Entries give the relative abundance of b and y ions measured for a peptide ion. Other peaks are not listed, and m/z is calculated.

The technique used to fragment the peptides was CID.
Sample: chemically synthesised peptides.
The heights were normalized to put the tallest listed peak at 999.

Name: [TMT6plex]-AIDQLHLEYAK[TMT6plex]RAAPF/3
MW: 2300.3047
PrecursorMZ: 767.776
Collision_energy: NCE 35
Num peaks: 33
263.139 131 y(2)+
301.207 147 b(1)+
414.291 82 b(2)+
454.264 229 b(6)++
459.790 16 y(6)++
495.308 16 y(7)++
510.806 98 b(7)++
529.318 835 b(3)+
561.314 98 y(5)+
575.327 311 b(8)++
576.840 655 y(8)++
641.361 82 y(9)++
656.859 295 b(9)++
657.377 737 b(4)+
692.377 82 b(10)++
697.903 213 y(10)++
770.461 197 b(5)+
822.975 82 y(12)++
871.006 164 b(11)++
887.004 999 y(13)++
907.520 180 b(6)+
918.572 49 y(6)+
944.518 344 y(14)++
984.575 98 b(13)++
989.609 131 y(7)+
1001.060 393 y(15)++
1020.604 492 b(7)+
1068.620 16 b(15)++
1149.646 213 b(8)+
1152.673 131 y(8)+
1281.715 147 y(9)+
1394.799 82 y(10)+
1531.858 16 y(11)+

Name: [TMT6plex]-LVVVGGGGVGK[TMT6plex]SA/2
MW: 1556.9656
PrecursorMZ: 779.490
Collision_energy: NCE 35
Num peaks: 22
343.254 340 b(1)+
442.323 500 b(2)+
534.345 40 y(3)+
541.391 689 b(3)+
591.366 230 y(4)+
640.460 529 b(4)+
690.435 70 y(5)+
691.450 380 b(11)++
697.481 210 b(5)+
734.966 270 b(12)++
747.456 120 y(6)+
754.502 110 b(6)+
804.478 120 y(7)+
811.524 70 b(7)+
861.499 240 y(8)+
868.545 60 b(8)+
918.521 999 y(9)+
967.614 130 b(9)+
1017.589 639 y(10)+
1024.635 40 b(10)+
1116.657 509 y(11)+
1215.726 300 y(12)+

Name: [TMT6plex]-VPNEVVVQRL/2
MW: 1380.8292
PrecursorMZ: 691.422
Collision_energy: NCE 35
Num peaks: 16
329.239 490 b(1)+
416.262 20 y(3)+
515.330 40 y(4)+
527.306 10 y(9)++
540.334 20 b(3)+
614.398 60 y(5)+
625.875 110 b(9)++
669.377 120 b(4)+
713.467 140 y(6)+
768.445 120 b(5)+
842.509 30 y(7)+
867.514 160 b(6)+
956.552 30 y(8)+
966.582 100 b(7)+
1053.605 999 y(9)+
1094.641 40 b(8)+

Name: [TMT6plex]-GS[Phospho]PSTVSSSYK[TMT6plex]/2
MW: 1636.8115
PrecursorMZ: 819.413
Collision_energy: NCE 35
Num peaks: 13
287.192 60 b(1)+
376.276 70 y(1)+
454.190 210 b(2)+
539.339 50 y(2)+
626.371 50 y(3)+
713.403 70 y(4)+
739.323 20 b(5)+
800.435 170 y(5)+
899.504 100 y(6)+
1000.551 80 y(7)+
1087.583 10 y(8)+
1184.636 999 y(9)+
1262.550 10 b(10)+

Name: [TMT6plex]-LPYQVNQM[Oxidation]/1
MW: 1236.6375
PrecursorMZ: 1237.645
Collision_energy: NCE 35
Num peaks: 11
408.155 61 y(3)+
440.307 41 b(2)+
507.223 41 y(4)+
603.370 347 b(3)+
635.282 61 y(5)+
731.429 999 b(4)+
798.345 41 y(6)+
830.497 714 b(5)+
895.398 775 y(7)+
944.540 326 b(6)+
1072.599 367 b(7)+

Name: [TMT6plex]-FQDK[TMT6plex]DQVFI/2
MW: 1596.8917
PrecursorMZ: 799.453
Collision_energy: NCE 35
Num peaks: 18
377.239 40 b(1)+
489.795 40 y(6)++
505.297 40 b(2)+
506.297 20 y(4)+
546.808 859 b(5)++
547.308 250 y(7)++
610.837 679 b(6)++
620.324 440 b(3)+
621.324 80 y(5)+
660.372 919 b(7)++
733.906 999 b(8)++
977.582 30 b(4)+
978.582 340 y(6)+
1092.609 90 b(5)+
1093.609 70 y(7)+
1220.668 20 b(6)+
1221.668 40 y(8)+
1319.736 20 b(7)+

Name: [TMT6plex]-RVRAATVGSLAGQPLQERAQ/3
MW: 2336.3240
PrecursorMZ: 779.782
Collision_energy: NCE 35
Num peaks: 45
321.224 20 b(3)++
356.743 40 b(4)++
374.215 70 y(3)+
386.271 10 b(1)+
392.261 10 b(5)++
421.230 70 y(7)++
442.785 30 b(6)++
485.340 30 b(2)+
492.319 30 b(7)++
503.257 70 y(4)+
513.770 20 y(9)++
520.830 70 b(8)++
549.289 50 y(10)++
564.346 90 b(9)++
605.831 20 y(11)++
620.888 220 b(10)++
631.316 120 y(5)+
656.407 210 b(11)++
677.857 30 y(13)++
684.917 260 b(12)++
727.392 200 y(14)++
744.400 120 y(6)+
748.947 859 b(13)++
797.473 50 b(14)++
841.453 999 y(7)+
848.952 10 y(17)++
854.015 120 b(15)++
918.044 210 b(16)++
927.003 30 y(18)++
969.511 130 y(8)+
976.537 130 y(19)++
982.566 340 b(17)++
983.631 50 b(7)+
1026.533 330 y(9)+
1040.653 40 b(8)+
1060.616 30 b(18)++
1096.135 20 b(19)++
1097.570 220 y(10)+
1210.654 50 y(11)+
1297.686 10 y(12)+
1354.707 50 y(13)+
1368.827 20 b(12)+
1453.776 10 y(14)+
1496.886 20 b(13)+
1696.898 10 y(17)+

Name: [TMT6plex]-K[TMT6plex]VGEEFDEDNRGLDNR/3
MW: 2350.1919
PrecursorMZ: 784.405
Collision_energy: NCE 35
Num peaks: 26
289.162 150 y(2)+
422.723 80 y(7)++
480.236 10 y(8)++
501.305 10 b(5)++
544.758 70 y(9)++
574.294 20 y(5)+
587.428 20 b(1)+
632.353 30 b(7)++
675.805 40 y(11)++
686.497 10 b(2)+
696.874 10 b(8)++
730.395 10 y(6)+
740.327 70 y(12)++
743.518 20 b(3)+
754.388 70 b(9)++
844.438 20 y(7)+
872.561 30 b(4)+
882.893 10 y(15)++
889.460 20 b(11)++
974.512 20 b(13)++
1001.603 30 b(5)+
1032.026 999 b(14)++
1088.508 40 y(9)+
1263.698 70 b(7)+
1392.741 10 b(8)+
1507.768 60 b(9)+

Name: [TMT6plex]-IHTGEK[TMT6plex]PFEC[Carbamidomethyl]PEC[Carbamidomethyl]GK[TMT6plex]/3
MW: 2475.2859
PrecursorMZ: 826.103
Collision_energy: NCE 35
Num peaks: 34
343.254 220 b(1)+
376.276 90 y(1)+
410.215 40 y(5)++
433.297 110 y(2)+
480.313 150 b(2)+
490.231 40 y(6)++
554.752 20 y(7)++
562.845 450 b(6)++
581.361 60 b(3)+
593.328 300 y(3)+
611.371 20 b(7)++
638.382 40 b(4)+
676.812 50 y(9)++
684.906 150 b(8)++
722.370 50 y(4)+
749.427 769 b(9)++
767.425 240 b(5)+
819.423 300 y(5)+
829.442 10 b(10)++
855.441 400 y(10)++
877.969 10 b(11)++
919.963 70 y(11)++
942.490 130 b(12)++
948.473 430 y(12)++
979.454 410 y(6)+
998.997 240 y(13)++
1022.505 10 b(13)++
1051.016 50 b(14)++
1067.527 999 y(14)++
1108.496 110 y(7)+
1124.683 220 b(6)+
1255.565 20 y(8)+
1352.618 280 y(9)+
1497.847 60 b(9)+